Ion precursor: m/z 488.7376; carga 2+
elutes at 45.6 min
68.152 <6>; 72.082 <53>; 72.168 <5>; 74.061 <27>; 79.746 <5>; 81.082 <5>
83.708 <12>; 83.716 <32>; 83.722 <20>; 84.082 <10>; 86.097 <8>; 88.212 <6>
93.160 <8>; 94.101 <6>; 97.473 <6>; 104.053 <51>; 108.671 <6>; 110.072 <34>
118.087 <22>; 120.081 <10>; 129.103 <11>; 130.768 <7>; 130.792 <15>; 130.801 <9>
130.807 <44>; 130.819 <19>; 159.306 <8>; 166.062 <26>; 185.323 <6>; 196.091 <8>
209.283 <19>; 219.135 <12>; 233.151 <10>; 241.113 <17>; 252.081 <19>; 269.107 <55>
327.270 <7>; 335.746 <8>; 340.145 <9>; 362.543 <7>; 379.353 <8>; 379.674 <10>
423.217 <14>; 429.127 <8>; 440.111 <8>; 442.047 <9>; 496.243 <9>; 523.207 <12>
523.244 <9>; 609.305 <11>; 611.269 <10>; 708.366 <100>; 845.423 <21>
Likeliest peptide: MHARDFTV
Est. probability: 99%
PTMs: none
Chemical formula: C42H65N13O12S
Theoretical neutral mass: 975.4596 Da
Backbone bonds with an ion: 7 of 7
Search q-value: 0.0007
Observed mass: 975.461 Da
Labelled peaks:
- 708.366: y6
- 269.107: b2
- 72.082: immonium V
- 104.053: immonium M
- 110.072: immonium H
- 74.061: immonium T
- 118.087: y1
- 845.423: y7
- 241.113: a2
- 423.217: y7++
- 219.135: y2
- 379.674: b6++
- 611.269: b5
- 120.081: immonium F
- 340.145: b3
- 496.243: b4

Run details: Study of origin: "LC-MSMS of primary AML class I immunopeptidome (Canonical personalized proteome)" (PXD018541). Source species: Homo sapiens. Recorded for this sample: material: leukemic blasts; clinical group: acute myeloid leukemia; extract: MHC class I peptides. These are peptides measured without any protease digest. The spectra were recorded on Q Exactive HF.